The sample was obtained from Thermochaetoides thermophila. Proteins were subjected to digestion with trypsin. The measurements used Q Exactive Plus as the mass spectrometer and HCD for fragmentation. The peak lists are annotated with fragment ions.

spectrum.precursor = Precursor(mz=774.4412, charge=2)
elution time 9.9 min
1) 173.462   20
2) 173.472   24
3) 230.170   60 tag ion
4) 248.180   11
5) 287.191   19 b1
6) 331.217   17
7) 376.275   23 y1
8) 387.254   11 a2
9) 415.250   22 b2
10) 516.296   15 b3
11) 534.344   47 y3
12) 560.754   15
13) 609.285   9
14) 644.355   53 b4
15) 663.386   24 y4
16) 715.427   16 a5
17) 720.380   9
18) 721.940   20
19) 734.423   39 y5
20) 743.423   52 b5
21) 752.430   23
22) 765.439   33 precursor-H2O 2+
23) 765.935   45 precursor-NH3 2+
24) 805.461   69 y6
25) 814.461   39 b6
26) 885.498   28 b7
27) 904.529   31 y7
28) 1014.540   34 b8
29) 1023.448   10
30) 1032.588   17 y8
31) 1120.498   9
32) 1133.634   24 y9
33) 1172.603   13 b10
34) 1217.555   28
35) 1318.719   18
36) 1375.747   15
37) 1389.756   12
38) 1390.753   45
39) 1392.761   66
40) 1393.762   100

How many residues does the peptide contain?
The peptide is 11 residues long.

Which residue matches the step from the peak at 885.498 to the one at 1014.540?
Gap of 129.042 observed, consistent with residue mass 129.043 for glutamate (E).

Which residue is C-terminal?
Lysine, K.

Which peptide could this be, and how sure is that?
(tmt)-GQTQVAAEGTK(tmt), probability 0.99

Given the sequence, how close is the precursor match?
The m/z calculates to 774.4433, so the error is -2.7 ppm.

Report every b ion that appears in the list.
b1, b2, b3, b4, b5, b6, b7, b8 and b10.

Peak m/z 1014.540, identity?
mz=1014.540; ion=b8; description=the first 8 residues (GQTQVAAE), charge 1+